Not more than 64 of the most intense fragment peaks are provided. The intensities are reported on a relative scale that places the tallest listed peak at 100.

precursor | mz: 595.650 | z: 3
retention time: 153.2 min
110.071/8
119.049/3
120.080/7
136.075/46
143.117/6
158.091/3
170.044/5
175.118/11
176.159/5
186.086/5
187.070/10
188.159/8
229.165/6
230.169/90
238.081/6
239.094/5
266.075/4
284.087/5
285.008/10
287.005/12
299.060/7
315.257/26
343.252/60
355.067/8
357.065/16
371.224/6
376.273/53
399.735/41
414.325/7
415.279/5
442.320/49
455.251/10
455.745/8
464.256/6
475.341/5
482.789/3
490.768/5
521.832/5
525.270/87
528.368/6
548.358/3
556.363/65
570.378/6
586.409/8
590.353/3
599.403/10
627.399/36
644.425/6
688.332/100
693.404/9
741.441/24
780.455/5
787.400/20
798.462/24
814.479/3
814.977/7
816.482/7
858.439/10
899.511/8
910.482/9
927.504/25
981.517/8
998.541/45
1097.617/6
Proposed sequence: (tmt)-LVNANGEAVYC(mmts)K(tmt)
Match probability: 99%
PTMs: a TMT 6/10/11-plex tag on the N-terminus, methylthio (MMTS) blocking on C11 and a TMT 6/10/11-plex tag on K12
Backbone bonds with an ion: 11 of 11
Neutral mass: 1783.928 Da
Assignments: 136.075 (imm Y) | 158.091 (int. NA-CO) | 186.086 (int. NA) | 187.070 (int. GE) | 230.169 (whole tag) | 315.257 (a1) | 343.252 (b1) | 376.273 (y1) | 414.325 (a2) | 442.320 (b2) | 525.270 (y2) | 528.368 (a3) | 556.363 (b3) | 599.403 (a4) | 627.399 (b4) | 688.332 (y3) | 741.441 (b5) | 780.455 (b6-H2O) | 787.400 (y4) | 798.462 (b6) | 858.439 (y5) | 899.511 (a7) | 910.482 (b7-NH3) | 927.504 (b7) | 981.517 (b8-NH3) | 998.541 (b8) | 1097.617 (b9)

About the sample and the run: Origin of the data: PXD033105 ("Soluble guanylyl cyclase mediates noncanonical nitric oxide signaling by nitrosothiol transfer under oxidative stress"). Species in the dataset: Mus musculus and Rattus norvegicus. Enzymatic digestion was performed using trypsin. Data were collected on Q Exactive HF.